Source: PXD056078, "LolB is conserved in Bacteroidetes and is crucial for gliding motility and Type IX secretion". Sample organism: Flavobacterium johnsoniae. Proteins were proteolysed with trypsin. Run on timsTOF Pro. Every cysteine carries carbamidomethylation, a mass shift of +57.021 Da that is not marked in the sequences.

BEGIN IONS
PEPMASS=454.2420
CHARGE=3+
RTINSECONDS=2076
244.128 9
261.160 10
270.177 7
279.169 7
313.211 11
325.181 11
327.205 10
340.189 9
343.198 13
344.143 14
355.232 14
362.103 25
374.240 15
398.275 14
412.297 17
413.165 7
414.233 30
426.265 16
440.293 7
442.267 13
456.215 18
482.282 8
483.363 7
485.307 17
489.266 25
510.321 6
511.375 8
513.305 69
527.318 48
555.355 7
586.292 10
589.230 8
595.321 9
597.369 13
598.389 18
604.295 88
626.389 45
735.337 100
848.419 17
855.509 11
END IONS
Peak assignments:
- 244.128: b2
- 261.160: y2
- 343.198: b3
- 344.143: int. DDL
- 362.103: int. MDD
- 374.240: y3
- 398.275: int. KVVA
- 442.267: b4
- 485.307: a5
- 489.266: y4
- 513.305: b5
- 598.389: a6
- 604.295: y5
- 626.389: b6
- 735.337: y6
- 848.419: y7
Potential peptides:
  DKVVALMDDLNK [99%]
Calculated monoisotopic mass: 1359.7068 Da | Precursor error: -1.9 ppm | Cleavages seen: 9 of 11 | Measured neutral mass: 1359.704 Da | Residues whose order the peaks leave open: D1-K2, N11-K12